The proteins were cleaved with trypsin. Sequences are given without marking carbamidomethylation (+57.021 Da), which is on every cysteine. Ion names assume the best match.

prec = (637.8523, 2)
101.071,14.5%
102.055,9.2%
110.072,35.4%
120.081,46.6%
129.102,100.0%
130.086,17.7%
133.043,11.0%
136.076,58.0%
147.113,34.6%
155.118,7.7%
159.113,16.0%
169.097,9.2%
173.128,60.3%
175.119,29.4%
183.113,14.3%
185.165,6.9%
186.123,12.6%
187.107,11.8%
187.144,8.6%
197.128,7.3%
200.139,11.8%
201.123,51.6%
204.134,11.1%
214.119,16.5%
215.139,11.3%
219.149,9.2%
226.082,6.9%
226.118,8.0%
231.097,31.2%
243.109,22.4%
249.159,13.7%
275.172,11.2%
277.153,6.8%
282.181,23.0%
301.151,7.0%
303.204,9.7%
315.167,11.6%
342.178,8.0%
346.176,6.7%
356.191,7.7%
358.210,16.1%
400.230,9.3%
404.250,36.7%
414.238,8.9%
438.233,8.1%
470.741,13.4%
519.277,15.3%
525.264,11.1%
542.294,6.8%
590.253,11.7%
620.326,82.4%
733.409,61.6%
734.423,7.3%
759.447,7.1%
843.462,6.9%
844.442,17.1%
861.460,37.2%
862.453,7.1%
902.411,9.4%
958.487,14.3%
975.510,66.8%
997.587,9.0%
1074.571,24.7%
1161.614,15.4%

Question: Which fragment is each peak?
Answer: [(147.113, "y1 +K"), (303.204, "y3 +GV"), (404.250, "y4 +T"), (519.277, "y5 +D"), (620.326, "y6 +T"), (733.409, "y7 +I"), (861.460, "y8 +Q"), (975.510, "y9 +N"), (1074.571, "y10 +V"), (1161.614, "y11 +S"), (201.123, "b2 +LS"), (414.238, "b4 +VN"), (542.294, "b5 +Q"), (129.102, "y1-H2O"), (130.086, "y1-NH3"), (843.462, "y8-H2O"), (844.442, "y8-NH3"), (958.487, "y9-NH3"), (183.113, "b2-H2O"), (282.181, "b3-H2O"), (525.264, "b5-NH3"), (173.128, "a2"), (159.113, "internal SV-CO"), (169.097, "internal SV-H2O"), (186.123, "internal VN-CO"), (187.107, "internal SV"), (187.144, "internal IT-CO"), (197.128, "internal IT-H2O"), (214.119, "internal VN"), (215.139, "internal IT"), (243.109, "internal NQ"), (301.151, "internal SVN"), (342.178, "internal VNQ"), (356.191, "internal NQI"), (101.071, "imm Q")]

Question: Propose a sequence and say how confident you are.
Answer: LSVNQITDTGVK 98%

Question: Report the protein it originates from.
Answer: Nucleotide-binding oligomerization domain-containing protein 1 (Nod1, Q8BHB0), residues 735 to 746.

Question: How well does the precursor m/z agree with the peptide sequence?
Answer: Computed m/z 637.8512, giving +1.8 ppm error.

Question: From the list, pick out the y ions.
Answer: y1, y3, y4, y5, y6, y7, y8, y9, y10 and y11.

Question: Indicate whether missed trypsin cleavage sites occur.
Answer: None.